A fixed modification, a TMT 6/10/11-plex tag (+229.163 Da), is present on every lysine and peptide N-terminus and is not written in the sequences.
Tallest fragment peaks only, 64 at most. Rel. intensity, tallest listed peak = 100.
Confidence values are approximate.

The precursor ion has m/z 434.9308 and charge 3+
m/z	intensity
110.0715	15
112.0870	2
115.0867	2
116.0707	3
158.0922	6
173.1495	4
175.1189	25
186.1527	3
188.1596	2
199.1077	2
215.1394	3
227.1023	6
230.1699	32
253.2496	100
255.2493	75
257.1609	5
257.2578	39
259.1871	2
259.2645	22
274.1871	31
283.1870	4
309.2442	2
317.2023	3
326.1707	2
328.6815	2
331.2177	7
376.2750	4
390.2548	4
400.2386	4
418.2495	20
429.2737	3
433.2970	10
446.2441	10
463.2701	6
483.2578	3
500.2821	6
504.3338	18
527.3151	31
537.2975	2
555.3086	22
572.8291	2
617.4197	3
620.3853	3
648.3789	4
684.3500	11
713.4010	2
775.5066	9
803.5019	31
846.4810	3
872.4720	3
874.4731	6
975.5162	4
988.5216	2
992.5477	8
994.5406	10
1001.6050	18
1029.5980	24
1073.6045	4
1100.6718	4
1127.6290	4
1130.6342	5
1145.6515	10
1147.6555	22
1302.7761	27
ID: SEKPEVR
Estimated probability: 99%
Could also be: nothing close
Precursor error: -0.2 ppm; Share of listed intensity explained: 34%; Bonds covered: 5 of 6; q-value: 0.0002; Source protein: Large ribosomal subunit protein eL24 (KIW84_062114, A0A9D4W684); Position in protein: 98-104; Species: Pisum sativum; Observed mass: 1301.771 Da
Ion assignments: imm(R-NH3) at 112.09, y1-NH3 at 158.09, y1 at 175.12, cleaved tag at 230.17, y2-NH3 at 257.16, y2 at 274.19, b1 at 317.20, internal-PEV at 326.17, a2 at 418.25, y5^2+ at 429.27, b2 at 446.24, y4-NH3 at 483.26, y4 at 500.28, internal-EKPE at 713.40, a3 at 775.51, b3 at 803.50, a5 at 1001.61, b5 at 1029.60, p at 1302.78
Probably mixed in: TSHEIAGK/3 at m/z 434.26, with y1 at 376.28, y2 at 433.30, y3 at 504.33, b3 at 555.31, y4 at 617.42, b4 at 684.35

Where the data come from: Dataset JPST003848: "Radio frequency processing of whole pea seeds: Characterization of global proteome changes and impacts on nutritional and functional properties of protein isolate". Source species: Lathyrus oleraceus subsp. oleraceus. Recorded for this sample: material: seed protein isolate. Proteolytic enzyme: trypsin. The peptides were measured on Q Exactive.